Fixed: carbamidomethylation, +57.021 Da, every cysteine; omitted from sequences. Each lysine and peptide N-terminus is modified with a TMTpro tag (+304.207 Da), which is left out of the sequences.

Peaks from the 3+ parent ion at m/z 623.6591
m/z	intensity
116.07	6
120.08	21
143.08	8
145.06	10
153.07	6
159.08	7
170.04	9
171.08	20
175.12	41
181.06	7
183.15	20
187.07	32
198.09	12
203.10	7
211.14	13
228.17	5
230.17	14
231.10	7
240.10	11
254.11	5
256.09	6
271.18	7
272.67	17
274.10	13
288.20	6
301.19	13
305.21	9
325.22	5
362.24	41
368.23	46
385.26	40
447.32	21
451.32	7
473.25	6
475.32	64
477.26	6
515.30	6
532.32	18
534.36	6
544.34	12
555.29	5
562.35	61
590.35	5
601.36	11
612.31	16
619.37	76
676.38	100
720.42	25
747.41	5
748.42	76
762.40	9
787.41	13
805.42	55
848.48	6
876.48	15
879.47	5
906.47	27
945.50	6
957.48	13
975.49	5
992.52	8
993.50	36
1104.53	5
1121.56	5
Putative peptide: GISGEQSTEGSFPLR 99%
Modifications: only the fixed ones
Molecular formula: C74[13C]7H130N20[15N]2O28
Calculated monoisotopic mass: 1867.9600 Da
Explained intensity: 81%
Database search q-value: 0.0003
Observed mass: 1867.955 Da
Order taken from the database: G10-S11
Marked peaks: 120.08 (imm. F); 145.06 (int(SG)); 159.08 (int(GE-CO)); 175.12 (y1); 183.15 (int(PL-CO)); 187.07 (int(GE)); 203.10 (int(TE-CO)); 211.14 (int(PL)); 231.10 (int(TE)); 256.09 (int(SGE-H2O)); 271.18 (y2-NH3); 274.10 (int(SGE)); 288.20 (y2); 305.21 (intact tag); 362.24 (b1); 368.23 (y3-NH3); 385.26 (y3); 447.32 (a2); 475.32 (b2); 515.30 (y4-NH3); 532.32 (y4); 534.36 (a3); 544.34 (b3-H2O); 562.35 (b3); 601.36 (b4-H2O); 619.37 (b4); 676.38 (y6); 720.42 (a5); 748.42 (b5); 787.41 (y7-H2O); 805.42 (y7); 848.48 (a6); 876.48 (b6); 906.47 (y8); 945.50 (b7-H2O); 975.49 (y9-H2O); 993.50 (y9); 1104.53 (y10-NH3); 1121.56 (y10)

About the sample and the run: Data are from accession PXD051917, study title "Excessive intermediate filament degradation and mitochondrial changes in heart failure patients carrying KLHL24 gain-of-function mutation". Sample origin: Homo sapiens. Peptides were produced with trypsin as the protease. Spectra from Orbitrap Exploris 480, fragmentation method HCD.